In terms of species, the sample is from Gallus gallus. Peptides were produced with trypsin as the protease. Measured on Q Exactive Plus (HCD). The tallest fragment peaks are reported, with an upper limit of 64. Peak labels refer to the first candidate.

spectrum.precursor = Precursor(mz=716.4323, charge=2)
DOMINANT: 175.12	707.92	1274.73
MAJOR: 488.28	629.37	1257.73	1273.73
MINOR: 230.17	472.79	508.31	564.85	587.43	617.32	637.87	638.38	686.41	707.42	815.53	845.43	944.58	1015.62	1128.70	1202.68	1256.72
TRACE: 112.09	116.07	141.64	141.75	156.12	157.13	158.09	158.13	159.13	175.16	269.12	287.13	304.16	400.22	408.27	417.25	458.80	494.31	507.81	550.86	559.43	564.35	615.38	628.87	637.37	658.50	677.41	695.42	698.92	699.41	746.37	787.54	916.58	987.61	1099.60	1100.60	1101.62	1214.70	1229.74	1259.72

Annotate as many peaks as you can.
175.12,y1+
707.92,precursor-NH3++
1257.73,b7+
488.28,y4+
629.37,b7++
508.31,b5++
230.17,intact tag
564.85,b6++
944.58,b4+
617.32,y5+
815.53,b3+
587.43,b1+
707.42,precursor-H2O++
845.43,y7+
472.79,b4++
1128.70,b6+
1015.62,b5+
916.58,a4+
1229.74,a7+
112.09,imm. R-NH3
304.16,y2+
158.09,y1-NH3+
559.43,a1+
287.13,y2-NH3+
417.25,y3+
400.22,y3-NH3+
787.54,a3+

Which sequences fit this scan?
(tmt)-K(tmt)DIEALER (confidence 98%)

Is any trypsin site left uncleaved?
The chain stayed uncut after K1, which makes 1.

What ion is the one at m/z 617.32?
m/z: 617.32 | Ion: y5+ | Description: the last 5 residues (EALER), charge 1+